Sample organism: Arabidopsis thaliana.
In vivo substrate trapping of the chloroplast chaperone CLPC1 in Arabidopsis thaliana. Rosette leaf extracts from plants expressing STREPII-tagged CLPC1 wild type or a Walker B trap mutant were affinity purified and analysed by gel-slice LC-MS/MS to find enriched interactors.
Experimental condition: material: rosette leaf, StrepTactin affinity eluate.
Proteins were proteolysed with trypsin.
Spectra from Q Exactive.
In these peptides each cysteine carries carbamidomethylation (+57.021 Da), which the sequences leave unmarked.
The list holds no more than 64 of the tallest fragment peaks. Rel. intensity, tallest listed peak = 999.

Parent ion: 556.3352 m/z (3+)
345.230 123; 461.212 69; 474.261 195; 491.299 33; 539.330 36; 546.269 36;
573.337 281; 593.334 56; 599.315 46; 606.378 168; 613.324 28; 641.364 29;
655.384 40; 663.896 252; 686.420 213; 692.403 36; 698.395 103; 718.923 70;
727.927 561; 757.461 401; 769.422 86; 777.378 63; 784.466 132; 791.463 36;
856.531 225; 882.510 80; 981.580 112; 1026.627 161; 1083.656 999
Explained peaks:
345.230 → y3
474.261 → y4
491.299 → b11++
539.330 → b12-NH3++
573.337 → y5
606.378 → y12++
641.364 → b7
655.384 → y13-NH3++
663.896 → y13++
686.420 → y6
698.395 → b8
718.923 → y15-H2O++
727.927 → y15++
757.461 → y7
784.466 → y16++
856.531 → y8
981.580 → b11
1026.627 → y10
1083.656 → y11
ID: VIGAN[Deamidated]KGGLVALVEGLR - very high
Mods: deamidation on N5
Chemical formula: C74H131N21O22
Calculated monoisotopic mass: 1665.9778 Da
Mass error: +3.6 ppm
Share of listed intensity explained: 88%
Bonds covered: 13 of 16
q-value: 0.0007
Observed mass: 1665.984 Da